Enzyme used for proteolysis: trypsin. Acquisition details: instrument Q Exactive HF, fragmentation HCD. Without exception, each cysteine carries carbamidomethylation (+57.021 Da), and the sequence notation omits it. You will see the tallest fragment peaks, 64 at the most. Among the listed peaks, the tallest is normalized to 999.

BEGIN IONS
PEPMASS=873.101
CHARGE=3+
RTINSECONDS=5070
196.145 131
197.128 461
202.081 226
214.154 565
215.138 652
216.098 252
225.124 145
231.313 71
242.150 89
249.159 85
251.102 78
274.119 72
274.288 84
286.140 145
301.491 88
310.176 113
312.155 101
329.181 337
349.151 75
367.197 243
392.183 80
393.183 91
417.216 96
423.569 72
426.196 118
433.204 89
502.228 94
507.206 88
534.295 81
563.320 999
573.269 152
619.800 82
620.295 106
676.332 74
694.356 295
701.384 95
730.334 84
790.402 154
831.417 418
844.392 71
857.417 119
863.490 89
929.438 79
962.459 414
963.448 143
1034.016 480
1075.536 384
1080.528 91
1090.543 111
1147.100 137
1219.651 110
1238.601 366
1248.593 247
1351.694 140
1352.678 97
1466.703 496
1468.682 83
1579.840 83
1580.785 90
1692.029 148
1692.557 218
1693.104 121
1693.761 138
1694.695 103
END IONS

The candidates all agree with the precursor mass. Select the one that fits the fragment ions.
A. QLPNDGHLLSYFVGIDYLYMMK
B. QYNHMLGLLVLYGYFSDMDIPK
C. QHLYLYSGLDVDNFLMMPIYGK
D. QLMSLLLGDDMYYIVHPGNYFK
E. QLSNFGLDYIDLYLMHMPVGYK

Answer: E
Matched b and y ion counts: 5 for A, 1 for B, 3 for C, 1 for D and 15 for E.

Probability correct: 0.99
Annotated peaks: y2 310.176, y3 367.197, y5 563.320, y6 694.356, y7 831.417, y8 962.459, y9 1075.536, y10 1238.601, y10^2 619.800, y11 1351.694, y12 1466.703, y13^2 790.402, y15^2 929.438, b2 242.150, b3 329.181, b2-NH3 225.124, b3-NH3 312.155, b4-NH3 426.196, b5-NH3 573.269, b8-H2O 857.417, b11-H2O 1248.593, a2 214.154, internal-PV 197.128, internal-SN 202.081, internal-GLD 286.140, internal-SNF 349.151, internal-LDY 392.183, internal-FGLD 433.204, internal-DYID 507.206